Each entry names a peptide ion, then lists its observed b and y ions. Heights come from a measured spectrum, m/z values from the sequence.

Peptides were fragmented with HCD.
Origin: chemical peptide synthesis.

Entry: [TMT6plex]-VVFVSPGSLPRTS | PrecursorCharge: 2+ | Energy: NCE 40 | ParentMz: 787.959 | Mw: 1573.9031
207.098 1.0 "y2"
329.239 100.0 "b1"
428.307 63.0 "b2"
460.251 12.0 "y4"
573.336 3.0 "y5"
575.375 55.0 "b3"
660.367 3.0 "y6"
674.444 32.0 "b4"
684.914 2.0 "b11++"
717.389 2.0 "y7"
735.438 2.0 "b12++"
761.476 26.0 "b5"
814.442 23.0 "y8"
901.474 20.0 "y9"
915.550 8.0 "b7"
1000.542 14.0 "y10"
1002.582 4.0 "b8"
1115.666 2.0 "b9"
1147.611 18.0 "y11"
1246.679 18.0 "y12"
//

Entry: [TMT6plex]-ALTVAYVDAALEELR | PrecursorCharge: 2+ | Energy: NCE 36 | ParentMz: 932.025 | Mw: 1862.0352
175.119 43.0 "y1"
288.203 62.0 "y2"
301.207 100.0 "b1"
414.291 70.0 "b2"
417.246 24.0 "y3"
515.339 80.0 "b3"
546.288 5.0 "y4"
614.407 48.0 "b4"
659.372 6.0 "y5"
685.445 64.0 "b5"
730.409 7.0 "y6"
801.446 100.0 "y7"
848.508 32.0 "b6"
916.473 14.0 "y8"
947.576 12.0 "b7"
1015.542 13.0 "y9"
1062.603 22.0 "b8"
1133.640 7.0 "b9"
1178.605 17.0 "y10"
1204.677 8.0 "b10"
1249.642 25.0 "y11"
1317.762 2.0 "b11"
1348.711 13.0 "y12"
1446.804 2.0 "b12"
1449.758 13.0 "y13"
1562.842 7.0 "y14"
//

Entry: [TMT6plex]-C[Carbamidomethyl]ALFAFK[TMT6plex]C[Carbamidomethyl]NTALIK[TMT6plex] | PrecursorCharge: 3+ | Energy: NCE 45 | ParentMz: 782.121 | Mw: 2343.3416
376.276 100.0 "y1"
390.201 73.0 "b1"
461.238 72.0 "b2"
489.360 30.0 "y2"
574.322 72.0 "b3"
602.444 15.0 "y3"
648.881 5.0 "b7++"
673.481 14.0 "y4"
721.390 53.0 "b4"
774.529 8.0 "y5"
785.917 7.0 "b9++"
792.428 44.0 "b5"
836.441 10.0 "b10++"
871.960 7.0 "b11++"
888.572 4.0 "y6"
939.496 15.0 "b6"
1048.602 8.0 "y7"
//

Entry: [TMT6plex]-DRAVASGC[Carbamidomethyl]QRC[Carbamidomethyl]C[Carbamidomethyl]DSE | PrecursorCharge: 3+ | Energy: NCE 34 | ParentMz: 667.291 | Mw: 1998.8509
148.060 100.0 "y1"
235.092 100.0 "y2"
251.153 80.0 "b2++"
286.671 30.0 "b3++"
336.206 20.0 "b4++"
345.197 40.0 "b1"
371.724 30.0 "b5++"
415.240 30.0 "b6++"
443.751 30.0 "b7++"
523.766 70.0 "b8++"
587.795 60.0 "b9++"
665.846 30.0 "b10++"
670.181 10.0 "y5"
828.338 40.0 "y14++"
883.390 60.0 "b13++"
926.906 10.0 "b14++"
954.340 20.0 "y7"
1171.392 30.0 "y9"
1258.425 20.0 "y10"
1329.462 20.0 "y11"
//

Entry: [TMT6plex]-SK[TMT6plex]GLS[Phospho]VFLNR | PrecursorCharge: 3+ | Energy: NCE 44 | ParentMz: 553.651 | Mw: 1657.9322
175.119 100.0 "y1"
289.162 11.0 "y2"
317.202 17.0 "b1"
337.734 6.0 "b2++"
366.244 25.0 "b3++"
402.246 14.0 "y3"
422.786 31.0 "b4++"
549.314 20.0 "y4"
648.383 15.0 "y5"
685.896 4.0 "b8++"
//

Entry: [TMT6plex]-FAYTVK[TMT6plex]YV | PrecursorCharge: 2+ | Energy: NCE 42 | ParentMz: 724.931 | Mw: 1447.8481
281.150 2.0 "y2"
377.239 100.0 "b1"
448.276 96.0 "b2"
584.860 21.0 "b6++"
611.339 63.0 "b3"
638.407 53.0 "y3"
666.392 4.0 "b7++"
712.387 69.0 "b4"
737.476 20.0 "y4"
811.455 25.0 "b5"
838.524 17.0 "y5"
1001.587 10.0 "y6"
1072.624 11.0 "y7"
//

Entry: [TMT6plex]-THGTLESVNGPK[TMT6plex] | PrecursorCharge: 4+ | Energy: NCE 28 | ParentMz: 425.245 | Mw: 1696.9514
237.168 46.0 "y2++"
265.679 10.0 "y3++"
376.276 100.0 "y1"
434.740 6.0 "b6++"
473.328 30.0 "y2"
478.256 38.0 "b7++"
527.790 17.0 "b8++"
530.350 11.0 "y3"
584.812 5.0 "b9++"
613.322 10.0 "b10++"
644.393 3.0 "y4"
//

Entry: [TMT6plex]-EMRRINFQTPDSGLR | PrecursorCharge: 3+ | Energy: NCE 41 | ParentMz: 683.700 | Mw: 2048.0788
175.119 60.0 "y1"
288.203 2.0 "y2"
322.672 2.0 "y6++"
323.681 2.0 "b3++"
345.224 3.0 "y3"
359.213 12.0 "b1"
401.731 2.0 "b4++"
432.257 100.0 "y4"
458.273 3.0 "b5++"
490.253 5.0 "b2"
515.295 4.0 "b6++"
547.283 5.0 "y5"
588.829 5.0 "b7++"
644.336 28.0 "y6"
646.354 3.0 "b3"
652.858 5.0 "b8++"
702.373 3.0 "y12++"
703.382 2.0 "b9++"
745.384 7.0 "y7"
751.909 3.0 "b10++"
809.422 14.0 "b11++"
845.944 1.0 "y14++"
852.938 1.0 "b12++"
873.442 6.0 "y8"
937.991 5.0 "b14++"
1020.511 3.0 "y9"
1134.554 2.0 "y10"
1247.638 2.0 "y11"
//

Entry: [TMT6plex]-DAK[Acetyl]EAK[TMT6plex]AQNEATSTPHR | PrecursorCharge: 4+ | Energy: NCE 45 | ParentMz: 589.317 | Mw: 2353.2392
175.119 61.0 "y1"
205.119 6.0 "y3++"
293.674 6.0 "b3++"
312.178 11.0 "y2"
345.197 27.0 "b1"
358.195 7.0 "b4++"
393.713 3.0 "b5++"
409.231 54.0 "y3"
416.234 18.0 "b2"
510.278 12.0 "y4"
572.342 100.0 "b6++"
586.340 50.0 "b3"
590.310 33.0 "y14+++"
597.310 41.0 "y5"
607.861 37.0 "b7++"
671.890 27.0 "b8++"
698.358 40.0 "y6"
715.382 34.0 "b4"
728.912 21.0 "b9++"
769.395 27.0 "y7"
784.921 6.0 "y12++"
786.419 10.0 "b5"
793.433 10.0 "b10++"
898.438 5.0 "y8"
1012.481 5.0 "y9"
//

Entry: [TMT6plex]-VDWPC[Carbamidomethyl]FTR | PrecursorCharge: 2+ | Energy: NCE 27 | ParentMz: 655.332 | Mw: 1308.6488
175.119 19.0 "y1"
276.167 3.0 "y2"
329.239 19.0 "b1"
423.235 2.0 "y3"
444.266 100.0 "b2"
630.345 19.0 "b3"
680.318 14.0 "y5"
866.398 84.0 "y6"
887.428 9.0 "b5"
981.425 14.0 "y7"
1034.497 6.0 "b6"
1135.544 8.0 "b7"
//

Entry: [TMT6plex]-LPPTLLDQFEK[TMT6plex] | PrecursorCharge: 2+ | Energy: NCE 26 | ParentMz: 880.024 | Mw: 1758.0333
343.254 77.0 "b1"
376.276 5.0 "y1"
440.307 3.0 "b2"
505.318 2.0 "y2"
652.387 2.0 "y3"
660.374 1.0 "y9++"
708.900 100.0 "y10++"
751.492 2.0 "b5"
780.445 11.0 "y4"
864.576 1.0 "b6"
895.472 4.0 "y5"
979.603 8.0 "b7"
1008.556 3.0 "y6"
1121.640 1.0 "y7"
1319.741 4.0 "y9"
1383.772 2.0 "b10"
1416.794 53.0 "y10"
//

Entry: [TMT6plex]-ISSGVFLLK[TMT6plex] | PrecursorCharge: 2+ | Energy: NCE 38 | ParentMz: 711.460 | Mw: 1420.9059
343.254 78.0 "b1"
376.276 100.0 "y1"
430.286 38.0 "b2"
489.360 54.0 "y2"
517.318 20.0 "b3"
574.340 36.0 "b4"
602.444 36.0 "y3"
673.408 57.0 "b5"
749.512 46.0 "y4"
820.477 57.0 "b6"
848.581 8.0 "y5"
905.602 19.0 "y6"
933.561 42.0 "b7"
992.634 16.0 "y7"
1046.645 22.0 "b8"
1079.666 50.0 "y8"
//

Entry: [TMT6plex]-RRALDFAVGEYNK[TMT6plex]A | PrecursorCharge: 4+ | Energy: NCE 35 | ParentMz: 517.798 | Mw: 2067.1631
281.182 4.2 "y3++"
330.201 1.4 "b6+++"
353.880 5.6 "b7+++"
386.903 1.4 "b8+++"
405.910 4.2 "b9+++"
421.264 39.4 "b5++"
447.313 36.6 "y2"
448.924 7.0 "b10+++"
494.798 9.9 "b6++"
530.317 45.1 "b7++"
561.356 43.7 "y3"
579.851 23.9 "b8++"
608.362 40.8 "b9++"
660.379 5.6 "b13+++"
672.883 100.0 "b10++"
724.419 5.6 "y4"
754.415 12.7 "b11++"
811.436 2.8 "b12++"
//